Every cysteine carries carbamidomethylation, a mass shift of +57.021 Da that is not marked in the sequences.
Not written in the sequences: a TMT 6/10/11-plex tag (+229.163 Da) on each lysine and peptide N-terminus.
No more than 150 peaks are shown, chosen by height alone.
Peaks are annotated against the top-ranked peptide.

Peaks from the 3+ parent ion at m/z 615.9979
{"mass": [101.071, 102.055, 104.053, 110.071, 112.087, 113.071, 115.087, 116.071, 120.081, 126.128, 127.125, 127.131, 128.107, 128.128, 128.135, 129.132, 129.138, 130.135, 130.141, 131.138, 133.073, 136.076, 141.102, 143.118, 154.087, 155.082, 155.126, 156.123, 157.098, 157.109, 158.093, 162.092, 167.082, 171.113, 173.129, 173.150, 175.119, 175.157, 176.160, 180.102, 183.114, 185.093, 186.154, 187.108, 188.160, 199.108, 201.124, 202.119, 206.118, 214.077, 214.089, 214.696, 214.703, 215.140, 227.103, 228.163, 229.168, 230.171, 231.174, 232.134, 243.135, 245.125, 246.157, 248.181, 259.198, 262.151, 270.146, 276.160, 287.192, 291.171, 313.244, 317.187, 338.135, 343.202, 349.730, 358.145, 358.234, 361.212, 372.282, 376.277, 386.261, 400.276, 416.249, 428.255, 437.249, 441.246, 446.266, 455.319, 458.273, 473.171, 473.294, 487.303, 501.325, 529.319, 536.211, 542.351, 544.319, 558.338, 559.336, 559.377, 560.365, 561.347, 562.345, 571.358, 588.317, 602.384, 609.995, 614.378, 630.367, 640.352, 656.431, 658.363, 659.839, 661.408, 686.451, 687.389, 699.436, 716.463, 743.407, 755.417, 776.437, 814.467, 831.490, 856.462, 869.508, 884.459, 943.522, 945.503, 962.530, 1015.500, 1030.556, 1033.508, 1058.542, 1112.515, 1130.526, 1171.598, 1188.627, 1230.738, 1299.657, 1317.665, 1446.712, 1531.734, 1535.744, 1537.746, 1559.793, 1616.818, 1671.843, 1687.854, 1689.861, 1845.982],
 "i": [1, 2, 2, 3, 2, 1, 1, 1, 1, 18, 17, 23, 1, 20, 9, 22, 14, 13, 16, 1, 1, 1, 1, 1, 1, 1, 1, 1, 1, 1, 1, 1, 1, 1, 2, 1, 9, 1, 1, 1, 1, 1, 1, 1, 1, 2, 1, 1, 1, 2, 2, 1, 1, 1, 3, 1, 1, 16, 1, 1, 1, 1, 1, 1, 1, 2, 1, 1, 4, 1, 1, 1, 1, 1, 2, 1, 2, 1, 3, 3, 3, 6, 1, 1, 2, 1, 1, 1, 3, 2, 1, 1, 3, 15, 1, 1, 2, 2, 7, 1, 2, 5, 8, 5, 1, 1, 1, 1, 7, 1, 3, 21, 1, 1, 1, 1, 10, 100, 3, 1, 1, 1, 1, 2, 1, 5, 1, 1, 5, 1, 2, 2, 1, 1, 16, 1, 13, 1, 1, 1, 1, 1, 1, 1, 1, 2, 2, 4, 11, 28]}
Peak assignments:
716.463	y4
1845.982	precursor
127.131	reporter ion
129.132	reporter ion
658.363	b4
128.128	reporter ion
126.128	reporter ion
127.125	reporter ion
1130.526	b8
230.171	intact tag
130.141	reporter ion
529.319	b3
129.138	reporter ion
1188.627	y8
130.135	reporter ion
699.436	y4-NH3
128.135	reporter ion
175.119	y1
630.367	a4
400.276	b2
884.459	b6
962.530	y6
287.192	b1
372.282	a2
501.325	a3
227.103	internal-EP
102.055	E immonium
349.730	y4-H2O 2+
473.171	internal-PEMD
104.053	M immonium
112.087	R-NH3 immonium
856.462	a6
262.151	y2
199.108	internal-EP-CO
542.351	internal-PKS
158.093	y1-NH3
455.319	internal-PK
1015.500	b7
245.125	y2-NH3
243.135	internal-LE
231.174	intact tag iso1
1446.712	y10
1559.793	y11
416.249	y5 2+
1299.657	y9-H2O
602.384	y3-NH3
755.417	b5
259.198	a1
814.467	y5-NH3
609.995	precursor-H2O 3+
157.109	y1-H2O
831.490	y5
1317.665	y9
1112.515	b8-H2O
1171.598	y8-NH3
358.145	internal-PEM
215.140	internal-LE-CO
131.138	reporter ion
945.503	y6-NH3
640.352	b4-H2O
Proposed peptides:
1) GLEEPEMDPKSR, probability 99%
Share of listed intensity explained: 78% | Cleavages seen: 10 of 11 | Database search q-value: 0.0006 | Protein: Heterogeneous nuclear ribonucleoprotein U-like protein 2 (HNRNPUL2, Q1KMD3) | Observed mass: 1844.972 Da | Order taken from the database: P9-K10

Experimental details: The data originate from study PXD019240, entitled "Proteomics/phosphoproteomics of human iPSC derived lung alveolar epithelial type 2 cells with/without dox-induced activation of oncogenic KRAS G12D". Derived from Homo sapiens. Recorded for this sample: strain: iPSC line with NKX2-1 GFP and SFTPC tdTomato reporters; material: iPSC-derived alveolar epithelial type 2 cells; genotype: doxycycline-inducible KRAS G12D in AAVS1; extract: whole proteome; tmt mix: doxycycline vs vehicle. The protease here was trypsin. The experiment used Q Exactive HF-X as its mass spectrometer. Fragment peaks have been charge-reduced to 1+ wherever their charge could be determined.